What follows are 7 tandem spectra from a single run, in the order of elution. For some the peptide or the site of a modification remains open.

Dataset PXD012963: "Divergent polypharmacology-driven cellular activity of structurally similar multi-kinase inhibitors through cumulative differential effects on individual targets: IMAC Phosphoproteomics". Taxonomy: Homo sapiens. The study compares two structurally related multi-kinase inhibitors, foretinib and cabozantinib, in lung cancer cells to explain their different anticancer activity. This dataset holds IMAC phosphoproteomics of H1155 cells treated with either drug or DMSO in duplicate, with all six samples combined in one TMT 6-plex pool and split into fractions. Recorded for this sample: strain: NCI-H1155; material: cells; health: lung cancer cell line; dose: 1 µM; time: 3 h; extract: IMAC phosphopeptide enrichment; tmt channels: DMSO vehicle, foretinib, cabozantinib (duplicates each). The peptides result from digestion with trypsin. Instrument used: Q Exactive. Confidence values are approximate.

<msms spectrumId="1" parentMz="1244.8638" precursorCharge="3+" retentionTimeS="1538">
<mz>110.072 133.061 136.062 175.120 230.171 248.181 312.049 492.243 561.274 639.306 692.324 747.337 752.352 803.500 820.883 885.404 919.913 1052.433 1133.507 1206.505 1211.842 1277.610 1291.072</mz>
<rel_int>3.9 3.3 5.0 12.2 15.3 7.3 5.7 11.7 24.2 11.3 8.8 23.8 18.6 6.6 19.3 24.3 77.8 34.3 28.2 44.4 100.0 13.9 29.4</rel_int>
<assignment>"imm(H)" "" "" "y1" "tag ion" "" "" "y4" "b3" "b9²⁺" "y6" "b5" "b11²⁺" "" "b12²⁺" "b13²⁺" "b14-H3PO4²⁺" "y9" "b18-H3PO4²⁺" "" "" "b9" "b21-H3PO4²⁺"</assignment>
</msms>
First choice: [+229.1629]-SEDADRC[+57.0215]TLPEHES[+79.9663]PSQDISDAC[+57.0215]EAESTER as its M+2 isotope (prob. 0.85)
Modifications: a TMT 6/10/11-plex tag on the N-terminus, carbamidomethylation on C7, phosphorylation on S14 and carbamidomethylation on C23 | Backbone bonds with an ion: 10 of 29 | Species: Homo sapiens

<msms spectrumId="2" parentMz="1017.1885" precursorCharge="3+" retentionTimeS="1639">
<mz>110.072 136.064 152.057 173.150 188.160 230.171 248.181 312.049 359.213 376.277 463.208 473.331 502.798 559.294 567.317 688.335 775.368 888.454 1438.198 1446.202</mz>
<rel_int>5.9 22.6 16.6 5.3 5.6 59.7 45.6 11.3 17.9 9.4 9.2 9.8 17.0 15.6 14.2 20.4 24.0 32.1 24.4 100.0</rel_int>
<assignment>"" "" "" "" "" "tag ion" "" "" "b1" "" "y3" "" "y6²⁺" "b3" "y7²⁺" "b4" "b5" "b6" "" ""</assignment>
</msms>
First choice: [+229.1629]-EAEESLQQQQQEQEEALK[+229.1629]QC[+57.0215]R as its M+2 isotope (prob. 0.80)

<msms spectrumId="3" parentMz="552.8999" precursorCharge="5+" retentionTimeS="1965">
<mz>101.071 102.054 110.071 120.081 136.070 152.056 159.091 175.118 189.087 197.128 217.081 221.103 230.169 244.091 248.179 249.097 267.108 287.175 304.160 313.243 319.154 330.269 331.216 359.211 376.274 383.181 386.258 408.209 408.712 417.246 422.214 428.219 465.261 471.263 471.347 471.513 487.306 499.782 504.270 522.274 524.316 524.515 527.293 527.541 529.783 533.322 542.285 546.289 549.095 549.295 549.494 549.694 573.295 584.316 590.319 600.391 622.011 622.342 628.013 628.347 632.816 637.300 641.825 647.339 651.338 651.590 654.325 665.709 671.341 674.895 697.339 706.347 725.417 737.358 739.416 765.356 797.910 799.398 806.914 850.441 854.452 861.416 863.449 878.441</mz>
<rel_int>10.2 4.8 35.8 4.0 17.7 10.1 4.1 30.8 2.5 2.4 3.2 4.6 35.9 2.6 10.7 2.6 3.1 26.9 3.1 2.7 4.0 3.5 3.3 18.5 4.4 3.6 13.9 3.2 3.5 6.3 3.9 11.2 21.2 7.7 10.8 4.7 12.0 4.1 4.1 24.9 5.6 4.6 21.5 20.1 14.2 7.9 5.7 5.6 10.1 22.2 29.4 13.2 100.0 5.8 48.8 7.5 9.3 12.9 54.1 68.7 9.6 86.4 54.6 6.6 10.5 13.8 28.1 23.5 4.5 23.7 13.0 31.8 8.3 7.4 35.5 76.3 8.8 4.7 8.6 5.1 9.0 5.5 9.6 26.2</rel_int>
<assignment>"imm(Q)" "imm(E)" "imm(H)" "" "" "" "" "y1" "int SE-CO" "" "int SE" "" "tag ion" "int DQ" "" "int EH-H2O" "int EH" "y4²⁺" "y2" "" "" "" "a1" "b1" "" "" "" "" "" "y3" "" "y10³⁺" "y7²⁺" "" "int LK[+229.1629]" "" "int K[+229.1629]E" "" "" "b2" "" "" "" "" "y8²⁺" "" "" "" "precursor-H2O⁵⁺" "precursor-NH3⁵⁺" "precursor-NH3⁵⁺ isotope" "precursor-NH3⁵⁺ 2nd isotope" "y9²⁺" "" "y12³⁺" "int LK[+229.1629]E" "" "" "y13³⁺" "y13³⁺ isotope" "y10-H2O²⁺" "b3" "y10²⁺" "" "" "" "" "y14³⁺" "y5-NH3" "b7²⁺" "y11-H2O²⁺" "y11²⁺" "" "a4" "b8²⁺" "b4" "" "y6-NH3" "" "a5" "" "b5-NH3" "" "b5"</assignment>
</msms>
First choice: [+229.1629]-EYDQLLK[+229.1629]EHSELQDRLER as its M+1 isotope (prob. 0.99)
Modifications: a TMT 6/10/11-plex tag on the N-terminus and a TMT 6/10/11-plex tag on K7 | Backbone bonds with an ion: 15 of 17 | Species: Homo sapiens

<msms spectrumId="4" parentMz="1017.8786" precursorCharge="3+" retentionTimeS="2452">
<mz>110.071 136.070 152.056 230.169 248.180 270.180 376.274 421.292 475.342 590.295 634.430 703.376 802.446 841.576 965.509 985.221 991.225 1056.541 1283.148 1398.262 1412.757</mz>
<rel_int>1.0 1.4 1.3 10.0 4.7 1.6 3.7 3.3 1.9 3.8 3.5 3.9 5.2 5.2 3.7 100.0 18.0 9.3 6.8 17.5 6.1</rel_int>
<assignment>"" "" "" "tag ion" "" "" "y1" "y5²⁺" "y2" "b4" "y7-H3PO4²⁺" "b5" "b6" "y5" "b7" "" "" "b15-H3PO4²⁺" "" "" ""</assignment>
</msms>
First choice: [+229.1629]-SSGEIVYC[+57.0215]GQVFEK[+229.1629]S[+79.9663]PLRVK[+229.1629] as its M+1 isotope (prob. 0.85); or [+229.1629]-SSGEIVYC[+57.0215]GQ[+0.9840]VFEK[+229.1629]S[+79.9663]PLRVK[+229.1629] (prob. 0.05)
Modifications: a TMT 6/10/11-plex tag on the N-terminus, carbamidomethylation on C8, a TMT 6/10/11-plex tag on K14, phosphorylation on S15 and a TMT 6/10/11-plex tag on K20 | Backbone bonds with an ion: 7 of 19 | Species: Homo sapiens

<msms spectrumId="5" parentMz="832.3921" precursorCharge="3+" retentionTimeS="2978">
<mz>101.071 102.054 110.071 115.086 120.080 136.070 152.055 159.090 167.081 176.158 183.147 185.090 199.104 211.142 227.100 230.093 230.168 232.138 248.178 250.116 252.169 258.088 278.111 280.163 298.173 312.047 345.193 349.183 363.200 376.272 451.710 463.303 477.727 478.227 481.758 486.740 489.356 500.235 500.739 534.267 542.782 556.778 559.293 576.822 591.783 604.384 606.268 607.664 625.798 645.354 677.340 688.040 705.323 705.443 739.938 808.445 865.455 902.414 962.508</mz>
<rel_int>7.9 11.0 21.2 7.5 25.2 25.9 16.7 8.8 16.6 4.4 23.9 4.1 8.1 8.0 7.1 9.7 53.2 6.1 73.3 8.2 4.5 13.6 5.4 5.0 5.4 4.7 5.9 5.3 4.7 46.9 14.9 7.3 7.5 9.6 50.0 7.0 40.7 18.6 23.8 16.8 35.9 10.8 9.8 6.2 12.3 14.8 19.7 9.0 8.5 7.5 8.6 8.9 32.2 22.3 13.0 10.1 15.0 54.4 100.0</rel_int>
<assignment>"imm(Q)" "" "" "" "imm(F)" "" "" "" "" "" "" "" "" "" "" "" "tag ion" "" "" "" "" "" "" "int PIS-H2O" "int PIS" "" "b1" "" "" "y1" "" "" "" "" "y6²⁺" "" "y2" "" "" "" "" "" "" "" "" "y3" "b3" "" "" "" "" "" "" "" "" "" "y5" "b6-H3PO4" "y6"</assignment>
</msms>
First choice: [+229.1629]-DTC[+57.0215]VQS[+79.9663]PISSFPC[+57.0215]TDLK[+229.1629] as its M+2 isotope (prob. 0.98)
Modifications: a TMT 6/10/11-plex tag on the N-terminus, carbamidomethylation on C3, phosphorylation on S6, carbamidomethylation on C13 and a TMT 6/10/11-plex tag on K17 | Backbone bonds with an ion: 7 of 16 | Species: Homo sapiens

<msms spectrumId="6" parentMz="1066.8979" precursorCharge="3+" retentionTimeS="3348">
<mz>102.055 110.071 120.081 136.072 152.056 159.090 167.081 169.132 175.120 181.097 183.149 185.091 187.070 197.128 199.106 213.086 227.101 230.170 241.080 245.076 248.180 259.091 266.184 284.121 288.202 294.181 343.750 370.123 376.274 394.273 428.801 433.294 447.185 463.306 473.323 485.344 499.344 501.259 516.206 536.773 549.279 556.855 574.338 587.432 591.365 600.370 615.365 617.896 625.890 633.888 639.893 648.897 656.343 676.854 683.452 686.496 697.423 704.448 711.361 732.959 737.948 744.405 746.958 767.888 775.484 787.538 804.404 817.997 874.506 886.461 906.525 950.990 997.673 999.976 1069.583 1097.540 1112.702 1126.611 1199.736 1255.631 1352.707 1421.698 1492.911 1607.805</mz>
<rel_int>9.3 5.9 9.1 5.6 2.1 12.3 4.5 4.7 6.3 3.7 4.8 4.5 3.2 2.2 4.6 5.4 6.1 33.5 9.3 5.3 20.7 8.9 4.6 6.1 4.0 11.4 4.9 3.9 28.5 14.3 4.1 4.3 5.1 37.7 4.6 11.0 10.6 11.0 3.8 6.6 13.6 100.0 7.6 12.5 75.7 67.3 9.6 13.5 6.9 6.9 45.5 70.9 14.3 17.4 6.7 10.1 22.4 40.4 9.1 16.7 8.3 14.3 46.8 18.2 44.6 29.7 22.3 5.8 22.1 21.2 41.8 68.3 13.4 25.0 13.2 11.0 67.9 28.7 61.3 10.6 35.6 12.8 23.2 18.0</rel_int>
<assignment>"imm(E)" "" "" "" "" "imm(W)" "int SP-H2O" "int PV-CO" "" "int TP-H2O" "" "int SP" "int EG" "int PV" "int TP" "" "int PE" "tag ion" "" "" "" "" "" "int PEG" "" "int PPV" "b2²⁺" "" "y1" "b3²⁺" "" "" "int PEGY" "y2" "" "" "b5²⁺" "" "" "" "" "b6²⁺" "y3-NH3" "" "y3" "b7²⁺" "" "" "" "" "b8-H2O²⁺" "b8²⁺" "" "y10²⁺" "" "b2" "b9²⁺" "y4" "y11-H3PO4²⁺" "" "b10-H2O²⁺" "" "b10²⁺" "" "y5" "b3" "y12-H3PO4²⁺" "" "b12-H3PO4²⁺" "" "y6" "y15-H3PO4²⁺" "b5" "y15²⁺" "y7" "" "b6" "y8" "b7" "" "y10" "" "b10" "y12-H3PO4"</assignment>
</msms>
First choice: [+229.1629]-K[+229.1629]VTPIDSPPVWS[+79.9663]PEGYMALQSK[+229.1629] as its M+1 isotope (prob. 0.99)
Modifications: a TMT 6/10/11-plex tag on the N-terminus, a TMT 6/10/11-plex tag on K1, phosphorylation on S12 and a TMT 6/10/11-plex tag on K22 | Backbone bonds with an ion: 17 of 21 | Species: Homo sapiens

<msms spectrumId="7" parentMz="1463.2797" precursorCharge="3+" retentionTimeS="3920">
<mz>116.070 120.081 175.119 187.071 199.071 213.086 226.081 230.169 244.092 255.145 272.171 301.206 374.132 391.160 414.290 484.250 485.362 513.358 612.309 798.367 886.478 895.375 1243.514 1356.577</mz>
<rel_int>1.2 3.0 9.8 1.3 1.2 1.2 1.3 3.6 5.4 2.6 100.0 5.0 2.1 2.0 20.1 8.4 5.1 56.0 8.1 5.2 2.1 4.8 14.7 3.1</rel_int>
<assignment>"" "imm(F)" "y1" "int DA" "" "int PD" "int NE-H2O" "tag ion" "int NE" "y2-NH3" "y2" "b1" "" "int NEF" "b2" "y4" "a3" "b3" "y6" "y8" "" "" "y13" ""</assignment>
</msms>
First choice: [+229.1629]-ALVPEM[+15.9949]EDEDEEDDSEDAINEFDFLGSGEDGEGAPDPR as its M+2 isotope (prob. 0.55); or [+229.1629]-ALVPEM[+15.9949]EDEDEEDDSEDAIN[+0.9840]EFDFLGSGEDGEGAPDPR as its M+1 isotope (prob. 0.30)
Species: Homo sapiens